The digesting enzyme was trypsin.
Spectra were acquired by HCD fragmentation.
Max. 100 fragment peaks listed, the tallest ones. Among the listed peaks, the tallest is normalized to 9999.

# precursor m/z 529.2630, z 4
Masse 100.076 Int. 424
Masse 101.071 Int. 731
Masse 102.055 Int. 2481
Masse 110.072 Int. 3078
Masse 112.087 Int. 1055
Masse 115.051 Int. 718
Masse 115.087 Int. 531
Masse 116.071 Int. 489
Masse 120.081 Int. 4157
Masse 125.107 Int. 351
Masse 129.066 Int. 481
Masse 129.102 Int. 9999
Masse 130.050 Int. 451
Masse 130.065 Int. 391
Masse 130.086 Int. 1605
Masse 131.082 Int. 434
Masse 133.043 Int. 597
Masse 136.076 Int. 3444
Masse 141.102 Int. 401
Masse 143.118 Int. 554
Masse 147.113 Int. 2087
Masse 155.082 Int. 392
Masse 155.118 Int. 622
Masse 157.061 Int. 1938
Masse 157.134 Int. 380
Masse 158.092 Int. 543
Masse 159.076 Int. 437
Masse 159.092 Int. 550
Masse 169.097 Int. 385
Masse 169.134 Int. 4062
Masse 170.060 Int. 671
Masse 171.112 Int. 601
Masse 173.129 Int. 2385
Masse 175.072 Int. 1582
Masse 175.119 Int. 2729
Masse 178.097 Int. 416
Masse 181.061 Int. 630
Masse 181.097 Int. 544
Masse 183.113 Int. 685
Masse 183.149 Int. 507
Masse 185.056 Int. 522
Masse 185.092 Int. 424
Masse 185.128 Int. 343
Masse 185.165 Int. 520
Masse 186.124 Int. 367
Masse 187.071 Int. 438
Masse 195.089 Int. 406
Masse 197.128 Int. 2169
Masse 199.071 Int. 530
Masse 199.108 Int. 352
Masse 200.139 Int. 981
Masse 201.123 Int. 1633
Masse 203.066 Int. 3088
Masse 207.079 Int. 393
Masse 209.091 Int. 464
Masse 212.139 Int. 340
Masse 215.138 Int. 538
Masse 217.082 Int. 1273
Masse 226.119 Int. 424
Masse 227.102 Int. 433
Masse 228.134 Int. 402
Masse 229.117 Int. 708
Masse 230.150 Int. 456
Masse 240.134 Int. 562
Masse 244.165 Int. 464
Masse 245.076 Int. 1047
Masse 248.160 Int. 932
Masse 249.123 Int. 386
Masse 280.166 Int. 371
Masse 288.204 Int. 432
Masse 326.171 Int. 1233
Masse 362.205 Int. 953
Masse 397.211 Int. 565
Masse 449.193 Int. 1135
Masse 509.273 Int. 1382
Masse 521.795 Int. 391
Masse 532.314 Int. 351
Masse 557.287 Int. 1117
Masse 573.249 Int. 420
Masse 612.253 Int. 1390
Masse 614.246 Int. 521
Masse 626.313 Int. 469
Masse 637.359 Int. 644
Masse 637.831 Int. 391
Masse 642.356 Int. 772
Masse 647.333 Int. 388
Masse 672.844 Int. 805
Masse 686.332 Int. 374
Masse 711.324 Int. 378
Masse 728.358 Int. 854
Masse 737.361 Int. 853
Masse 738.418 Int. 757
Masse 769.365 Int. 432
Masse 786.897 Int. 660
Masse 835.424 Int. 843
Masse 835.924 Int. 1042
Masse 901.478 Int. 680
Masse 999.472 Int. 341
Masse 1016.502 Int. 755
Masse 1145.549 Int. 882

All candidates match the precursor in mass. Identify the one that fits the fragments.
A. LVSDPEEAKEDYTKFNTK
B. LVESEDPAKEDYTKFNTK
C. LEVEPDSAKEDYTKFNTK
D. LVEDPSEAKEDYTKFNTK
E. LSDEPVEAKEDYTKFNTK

E.

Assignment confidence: 0.99
Identified fragments: 147.113 (y1) | 248.160 (y2) | 362.205 (y3) | 509.273 (y4) | 637.359 (y5) | 738.418 (y6) | 901.478 (y7) | 1016.502 (y8) | 1145.549 (y9) | 672.844 (y11++) | 737.361 (y12++) | 786.897 (y13++) | 835.424 (y14++) | 557.287 (y14+++) | 201.123 (b2) | 129.102 (y1-H2O) | 130.086 (y1-NH3) | 230.150 (y2-H2O) | 116.071 (y2-NH3++) | 999.472 (y8-NH3) | 728.358 (y12-H2O++) | 183.113 (b2-H2O) | 173.129 (a2) | 326.171 (internal-EPV) | 397.211 (internal-PVEA) | 102.055 (imm. E) | 120.081 (imm. F) | 136.076 (imm. Y) | 835.924 (y14++ 13C)